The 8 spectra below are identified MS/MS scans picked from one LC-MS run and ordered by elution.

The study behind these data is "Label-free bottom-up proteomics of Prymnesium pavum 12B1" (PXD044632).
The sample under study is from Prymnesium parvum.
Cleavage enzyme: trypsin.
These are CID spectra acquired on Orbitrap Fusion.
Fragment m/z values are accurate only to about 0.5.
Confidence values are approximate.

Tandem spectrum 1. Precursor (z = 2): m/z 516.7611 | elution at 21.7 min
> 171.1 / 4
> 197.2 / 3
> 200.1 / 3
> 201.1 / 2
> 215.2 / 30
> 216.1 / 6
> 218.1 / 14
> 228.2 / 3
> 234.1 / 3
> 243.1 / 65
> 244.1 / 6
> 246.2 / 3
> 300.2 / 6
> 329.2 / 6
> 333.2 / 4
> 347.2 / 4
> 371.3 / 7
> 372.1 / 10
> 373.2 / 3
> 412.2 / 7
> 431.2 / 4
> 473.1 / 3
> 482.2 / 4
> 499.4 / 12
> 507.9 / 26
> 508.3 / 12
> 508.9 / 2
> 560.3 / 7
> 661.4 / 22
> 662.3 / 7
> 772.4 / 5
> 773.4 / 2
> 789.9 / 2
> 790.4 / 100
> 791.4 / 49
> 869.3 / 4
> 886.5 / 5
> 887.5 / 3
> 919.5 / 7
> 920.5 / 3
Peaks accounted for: y2 at 246.2, y4 at 431.2, y5 at 560.3, y6 at 661.4, y7 at 790.4, y8 at 919.5, b2 at 243.1, b3 at 372.1, b8 at 886.5, y2-H2O at 228.2, y3-NH3 at 300.2, y7-H2O at 772.4, a2 at 215.2, prec-H2O++ at 507.9, b3 13C at 373.2, y6 13C at 662.3, y7 13C at 791.4, b8 13C at 887.5, y8 13C at 920.5
Potential peptides:
* LEETENAVK (prob. 0.99)
Modifications: none; Molecular formula: C43H73N11O18; Calculated mass: 1031.5135 Da; Protein match: Uncharacterized protein (AB1Y20_012916, A0AB34IMQ0)

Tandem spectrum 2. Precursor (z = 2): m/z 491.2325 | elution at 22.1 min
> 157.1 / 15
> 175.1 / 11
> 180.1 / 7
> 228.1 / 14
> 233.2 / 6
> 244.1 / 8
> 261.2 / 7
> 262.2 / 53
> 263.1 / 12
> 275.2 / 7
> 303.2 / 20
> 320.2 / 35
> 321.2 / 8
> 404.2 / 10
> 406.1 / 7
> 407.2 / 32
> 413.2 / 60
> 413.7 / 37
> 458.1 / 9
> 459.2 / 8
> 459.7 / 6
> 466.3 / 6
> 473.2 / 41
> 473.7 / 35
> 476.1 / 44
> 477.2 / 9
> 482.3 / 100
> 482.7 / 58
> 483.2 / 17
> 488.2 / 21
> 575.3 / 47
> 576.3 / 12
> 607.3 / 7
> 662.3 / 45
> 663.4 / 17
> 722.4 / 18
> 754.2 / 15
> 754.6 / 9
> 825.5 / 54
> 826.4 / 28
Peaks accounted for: y1 at 175.1, y2 at 262.2, y4 at 488.2, y5 at 575.3, y6 at 662.3, y7 at 825.5, y7++ at 413.2, b2 at 157.1, b3 at 320.2, b4 at 407.2, y2-H2O at 244.1, y7-H2O++ at 404.2, a5 at 466.3, prec-H2O++ at 482.3, y5 13C at 576.3, y6 13C at 663.4, y7 13C at 826.4
Potential peptides:
* GVYSSPESR (prob. 0.99)
Modifications: none; Molecular formula: C41H64N12O16; Calculated mass: 980.4563 Da; Protein match: Peptidase M16C associated domain-containing protein (AB1Y20_010073, A0AB34K3E1)

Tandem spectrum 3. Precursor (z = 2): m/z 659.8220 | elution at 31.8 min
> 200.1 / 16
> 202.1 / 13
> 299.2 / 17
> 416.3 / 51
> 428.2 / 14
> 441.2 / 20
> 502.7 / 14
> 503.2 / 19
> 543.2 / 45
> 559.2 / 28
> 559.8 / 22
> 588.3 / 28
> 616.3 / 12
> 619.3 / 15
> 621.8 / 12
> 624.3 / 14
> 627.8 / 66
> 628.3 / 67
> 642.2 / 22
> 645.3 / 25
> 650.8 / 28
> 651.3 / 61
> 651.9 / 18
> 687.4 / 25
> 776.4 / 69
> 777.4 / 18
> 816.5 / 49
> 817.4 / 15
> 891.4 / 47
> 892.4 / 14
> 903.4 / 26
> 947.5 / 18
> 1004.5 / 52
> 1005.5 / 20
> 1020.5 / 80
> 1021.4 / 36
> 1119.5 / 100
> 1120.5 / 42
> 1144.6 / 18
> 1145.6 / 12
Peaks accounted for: y3 at 416.3, y5 at 645.3, y6 at 776.4, y7 at 891.4, y8 at 1020.5, y9 at 1119.5, y10++ at 624.3, b2 at 200.1, b3 at 299.2, b4 at 428.2, b5 at 543.2, b8 at 903.4, b10 at 1144.6, y5-NH3 at 628.3, prec-H2O++ at 650.8, y6 13C at 777.4, y7 13C at 892.4, y8 13C at 1021.4, y9 13C at 1120.5, b10 13C at 1145.6
Potential peptides:
* AKVEDMNDIQR (prob. 0.99)
Modifications: none; Molecular formula: C53H91N17O20S; Calculated mass: 1317.6347 Da

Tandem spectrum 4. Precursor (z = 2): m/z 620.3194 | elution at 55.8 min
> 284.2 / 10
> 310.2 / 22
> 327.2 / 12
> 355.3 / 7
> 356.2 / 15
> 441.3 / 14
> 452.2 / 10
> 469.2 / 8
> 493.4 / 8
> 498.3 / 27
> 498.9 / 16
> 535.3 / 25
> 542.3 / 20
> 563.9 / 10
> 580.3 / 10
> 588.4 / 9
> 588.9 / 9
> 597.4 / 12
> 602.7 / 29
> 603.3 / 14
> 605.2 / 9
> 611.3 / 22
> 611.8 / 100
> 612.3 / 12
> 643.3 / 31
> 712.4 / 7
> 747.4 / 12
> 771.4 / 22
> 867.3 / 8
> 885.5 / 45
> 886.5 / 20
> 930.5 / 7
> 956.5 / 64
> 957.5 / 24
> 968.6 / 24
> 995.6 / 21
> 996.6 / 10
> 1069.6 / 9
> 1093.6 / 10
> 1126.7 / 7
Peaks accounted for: y2 at 310.2, y3 at 441.3, y4 at 542.3, y5 at 643.3, y6 at 771.4, y7 at 885.5, y8 at 956.5, y9 at 1069.6, y9++ at 535.3, y10 at 1126.7, y10++ at 563.9, b3 at 284.2, b4 at 355.3, b5 at 469.2, b6 at 597.4, b9 at 930.5, b10 at 1093.6, b5-NH3 at 452.2, b6-NH3 at 580.3, a4 at 327.2, prec-H2O++ at 611.8, y7 13C at 886.5, y8 13C at 957.5
Potential peptides:
* IGIANQTTMYK (prob. 0.99)
Modifications: none; Molecular formula: C54H90N14O17S; Calculated mass: 1238.6329 Da; Protein match: 4-hydroxy-3-methylbut-2-enyl diphosphate reductase (AB1Y20_023060, A0AB34JCY7)

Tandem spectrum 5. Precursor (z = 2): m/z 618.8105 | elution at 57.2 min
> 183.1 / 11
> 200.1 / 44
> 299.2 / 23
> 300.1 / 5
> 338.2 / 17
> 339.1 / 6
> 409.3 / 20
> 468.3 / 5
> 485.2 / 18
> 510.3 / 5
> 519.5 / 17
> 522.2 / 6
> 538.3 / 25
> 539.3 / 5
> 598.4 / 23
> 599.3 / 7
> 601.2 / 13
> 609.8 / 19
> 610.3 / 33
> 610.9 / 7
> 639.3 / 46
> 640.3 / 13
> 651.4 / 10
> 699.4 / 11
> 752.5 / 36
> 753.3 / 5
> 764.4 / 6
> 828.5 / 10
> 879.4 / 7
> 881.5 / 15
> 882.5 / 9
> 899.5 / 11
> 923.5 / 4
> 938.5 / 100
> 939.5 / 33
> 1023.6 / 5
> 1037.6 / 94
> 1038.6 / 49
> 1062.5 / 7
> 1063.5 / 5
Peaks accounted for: y3 at 409.3, y4 at 538.3, y5 at 639.3, y6 at 752.5, y7 at 881.5, y8 at 938.5, y9 at 1037.6, y9++ at 519.5, b2 at 200.1, b3 at 299.2, b5 at 485.2, b6 at 598.4, b7 at 699.4, b8 at 828.5, b9 at 899.5, b10 at 1062.5, y9-H2O++ at 510.3, b2-NH3 at 183.1, b5-NH3 at 468.3, y2 or b4-H2O at 338.2, prec-H2O++ at 609.8, y4 13C at 539.3, b6 13C at 599.3, y5 13C at 640.3, y6 13C at 753.3, y7 13C at 882.5, y8 13C at 939.5, y9 13C at 1038.6, b10 13C at 1063.5
Potential peptides:
* AQVGELTEAYR (prob. 0.99)
Modifications: none; Molecular formula: C53H85N15O19; Calculated mass: 1235.6146 Da; Protein match: Uncharacterized protein (AB1Y20_018625, A0AB34JNS2)

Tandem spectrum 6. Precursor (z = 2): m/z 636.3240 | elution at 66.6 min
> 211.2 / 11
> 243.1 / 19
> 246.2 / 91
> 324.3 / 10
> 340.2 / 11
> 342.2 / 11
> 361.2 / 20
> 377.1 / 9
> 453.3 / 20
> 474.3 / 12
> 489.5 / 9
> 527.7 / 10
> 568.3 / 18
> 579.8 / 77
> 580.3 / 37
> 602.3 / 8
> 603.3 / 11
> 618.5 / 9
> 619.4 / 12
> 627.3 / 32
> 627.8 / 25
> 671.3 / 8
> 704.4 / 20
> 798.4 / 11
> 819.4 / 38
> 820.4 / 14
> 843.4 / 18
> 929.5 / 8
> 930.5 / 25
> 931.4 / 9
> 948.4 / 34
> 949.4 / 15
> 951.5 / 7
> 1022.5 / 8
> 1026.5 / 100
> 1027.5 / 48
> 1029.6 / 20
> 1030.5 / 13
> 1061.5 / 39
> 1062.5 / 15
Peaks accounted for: y2 at 246.2, y3 at 361.2, y4 at 474.3, y5 at 603.3, y6 at 704.4, y7 at 819.4, y8 at 948.4, y9 at 1061.5, y10++ at 579.8, b2 at 211.2, b3 at 324.3, b4 at 453.3, b5 at 568.3, b7 at 798.4, b9 at 1026.5, y8-H2O at 930.5, prec-H2O++ at 627.3, y7 13C at 820.4, y8-H2O 13C at 931.4, y8 13C at 949.4, b9 13C at 1027.5, y9 13C at 1062.5
Potential peptides:
* LPLEDTEIDAR (prob. 0.99)
Modifications: none; Molecular formula: C54H90N14O21; Calculated mass: 1270.6405 Da; Protein match: Histone-binding protein RBBP4-like N-terminal domain-containing protein (AB1Y20_018546, A0AB34JQ95)

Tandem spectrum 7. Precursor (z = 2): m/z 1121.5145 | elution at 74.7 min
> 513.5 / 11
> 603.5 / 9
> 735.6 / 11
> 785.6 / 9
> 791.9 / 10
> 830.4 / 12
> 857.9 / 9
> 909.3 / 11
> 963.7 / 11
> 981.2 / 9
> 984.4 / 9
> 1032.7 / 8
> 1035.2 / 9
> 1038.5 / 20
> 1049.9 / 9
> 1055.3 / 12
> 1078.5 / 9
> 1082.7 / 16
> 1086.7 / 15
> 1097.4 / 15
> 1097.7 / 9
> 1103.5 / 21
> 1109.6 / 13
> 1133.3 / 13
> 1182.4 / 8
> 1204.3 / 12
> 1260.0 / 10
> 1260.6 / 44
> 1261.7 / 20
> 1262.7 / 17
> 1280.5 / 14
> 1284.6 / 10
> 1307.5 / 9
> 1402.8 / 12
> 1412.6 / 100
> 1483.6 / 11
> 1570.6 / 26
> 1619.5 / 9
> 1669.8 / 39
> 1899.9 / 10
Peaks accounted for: y9 at 1038.5, y12 at 1412.6, y13 at 1483.6, y14 at 1570.6, y15 at 1669.8, b9 at 830.4, b12 at 1204.3, b18 at 1899.9, b10-H2O at 909.3, b13-NH3 at 1284.6
Potential peptides:
* AAQC[Carbamidomethyl]AAVSAPYNPYNSYAPAR (prob. 0.90)
Modifications: carbamidomethylation on C4; Molecular formula: C98H144N28O31S; Calculated mass: 2241.0273 Da; Protein match: Apple domain-containing protein (AB1Y20_016331, A0AB34ICG1)

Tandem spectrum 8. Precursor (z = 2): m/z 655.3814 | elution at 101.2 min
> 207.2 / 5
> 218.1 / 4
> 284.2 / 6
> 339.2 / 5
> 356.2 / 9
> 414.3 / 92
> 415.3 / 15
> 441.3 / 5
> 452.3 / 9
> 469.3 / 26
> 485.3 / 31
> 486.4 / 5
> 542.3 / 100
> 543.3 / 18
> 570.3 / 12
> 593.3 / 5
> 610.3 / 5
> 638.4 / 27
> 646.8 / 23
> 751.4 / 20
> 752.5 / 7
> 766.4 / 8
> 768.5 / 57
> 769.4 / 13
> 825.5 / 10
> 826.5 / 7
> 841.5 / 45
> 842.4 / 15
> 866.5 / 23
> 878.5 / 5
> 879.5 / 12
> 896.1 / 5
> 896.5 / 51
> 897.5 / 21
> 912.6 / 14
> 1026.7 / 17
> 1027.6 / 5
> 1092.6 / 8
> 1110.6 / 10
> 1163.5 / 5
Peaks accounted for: y2 at 218.1, y4 at 414.3, y5 at 485.3, y6 at 542.3, y8 at 841.5, y9 at 912.6, y10 at 1026.7, y11++ at 570.3, b3 at 284.2, b5 at 469.3, b7 at 768.5, b8 at 825.5, b9 at 896.5, b11 at 1092.6, b5-NH3 at 452.3, b7-NH3 at 751.4, b9-H2O at 878.5, b9-NH3 at 879.5, a5 at 441.3, y7-NH3 or b6-NH3 at 638.4, y4 13C at 415.3, y5 13C at 486.4, y6 13C at 543.3, b7-NH3 13C at 752.5, b7 13C at 769.4, y8 13C at 842.4, b9 13C at 897.5, y10 13C at 1027.6
Potential peptides:
* GLINAWLGAPVAK (prob. 0.99)
Modifications: none; Molecular formula: C62H100N16O15; Calculated mass: 1308.7554 Da; Protein match: Uncharacterized protein (AB1Y20_022964, A0AB34JF98)